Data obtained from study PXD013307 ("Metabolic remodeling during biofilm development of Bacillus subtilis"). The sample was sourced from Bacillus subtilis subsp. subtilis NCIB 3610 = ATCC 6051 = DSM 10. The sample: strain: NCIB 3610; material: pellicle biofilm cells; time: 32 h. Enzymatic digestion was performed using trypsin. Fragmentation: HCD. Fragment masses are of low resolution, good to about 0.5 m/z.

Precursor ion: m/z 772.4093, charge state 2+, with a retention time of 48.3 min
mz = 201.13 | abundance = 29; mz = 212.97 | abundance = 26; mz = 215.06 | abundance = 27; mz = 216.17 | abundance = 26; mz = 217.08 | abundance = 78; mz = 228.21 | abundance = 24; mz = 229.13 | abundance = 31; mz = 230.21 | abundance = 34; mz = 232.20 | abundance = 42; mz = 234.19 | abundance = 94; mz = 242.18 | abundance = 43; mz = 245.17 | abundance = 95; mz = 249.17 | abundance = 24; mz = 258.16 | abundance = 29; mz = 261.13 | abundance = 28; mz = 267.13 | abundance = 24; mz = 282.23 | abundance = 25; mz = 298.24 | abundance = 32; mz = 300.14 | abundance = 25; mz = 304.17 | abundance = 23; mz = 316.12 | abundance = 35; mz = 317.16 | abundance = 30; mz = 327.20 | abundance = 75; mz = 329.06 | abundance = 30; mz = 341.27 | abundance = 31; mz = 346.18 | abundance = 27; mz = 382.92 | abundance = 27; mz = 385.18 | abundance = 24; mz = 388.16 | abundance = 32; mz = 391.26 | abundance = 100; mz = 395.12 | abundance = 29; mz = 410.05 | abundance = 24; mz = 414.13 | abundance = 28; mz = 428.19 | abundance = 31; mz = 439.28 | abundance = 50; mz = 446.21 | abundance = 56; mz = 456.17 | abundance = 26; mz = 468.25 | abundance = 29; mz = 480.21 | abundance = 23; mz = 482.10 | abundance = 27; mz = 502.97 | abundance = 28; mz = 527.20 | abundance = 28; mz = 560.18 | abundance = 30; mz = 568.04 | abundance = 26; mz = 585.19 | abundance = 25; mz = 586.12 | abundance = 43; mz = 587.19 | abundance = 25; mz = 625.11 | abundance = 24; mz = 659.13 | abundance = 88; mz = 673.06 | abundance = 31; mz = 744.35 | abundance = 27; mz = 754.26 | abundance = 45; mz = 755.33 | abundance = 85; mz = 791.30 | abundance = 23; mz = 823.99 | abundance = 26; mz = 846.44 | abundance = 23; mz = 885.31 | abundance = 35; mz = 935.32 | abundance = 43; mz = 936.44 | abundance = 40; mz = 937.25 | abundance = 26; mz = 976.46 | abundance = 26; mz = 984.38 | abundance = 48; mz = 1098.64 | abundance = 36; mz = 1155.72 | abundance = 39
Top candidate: [Gln->pyro-Glu]-QRYLDLIVNPDSK
Confidence in the match: 90%
Modifications: cyclisation to pyroglutamate on the N-terminus; Mass error: -0.1 ppm; Intensity explained: 19%; Backbone bonds with an ion: 4 of 12; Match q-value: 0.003; Protein's organism: Bacillus subtilis; Measured neutral mass: 1542.804 Da
Peak labels: 234.19 y_2, 659.13 y_6 or b_5, 446.21 y_4, 984.38 b_8, 754.26 b_6-H2O, 885.31 y_8, 560.18 y_5, 527.20 b_4-NH3, 414.13 b_3-NH3